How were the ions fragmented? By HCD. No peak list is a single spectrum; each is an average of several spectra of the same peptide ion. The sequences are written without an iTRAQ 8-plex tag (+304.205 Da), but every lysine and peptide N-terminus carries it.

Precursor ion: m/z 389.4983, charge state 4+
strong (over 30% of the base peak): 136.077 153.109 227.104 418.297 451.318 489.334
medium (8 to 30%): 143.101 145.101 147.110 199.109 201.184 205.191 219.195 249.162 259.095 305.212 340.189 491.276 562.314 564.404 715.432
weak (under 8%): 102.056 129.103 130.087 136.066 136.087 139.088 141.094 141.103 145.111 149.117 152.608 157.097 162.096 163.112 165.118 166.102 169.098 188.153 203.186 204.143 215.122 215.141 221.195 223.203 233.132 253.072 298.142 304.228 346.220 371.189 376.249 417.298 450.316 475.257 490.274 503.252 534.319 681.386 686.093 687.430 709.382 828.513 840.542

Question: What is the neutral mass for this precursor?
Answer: First m/z − 1.00728, then × 4: 1553.964 Da.

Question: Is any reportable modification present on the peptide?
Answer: None.

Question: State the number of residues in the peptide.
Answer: Length: 8 residues.

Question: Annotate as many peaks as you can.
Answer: 102.056 = imm(E), 136.077 = imm(Y), 298.142 = internal APE, 305.212 = intact tag, 340.189 = internal PEL, 418.297 = b1, 451.318 = y1, 489.334 = b2, 503.252 = internal PELY, 564.404 = y2, 687.430 = a4, 715.432 = b4, 828.513 = b5, 840.542 = y4

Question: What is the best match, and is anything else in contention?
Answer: IAPELYLK
Match confidence: high
Lower-ranked matches: nothing close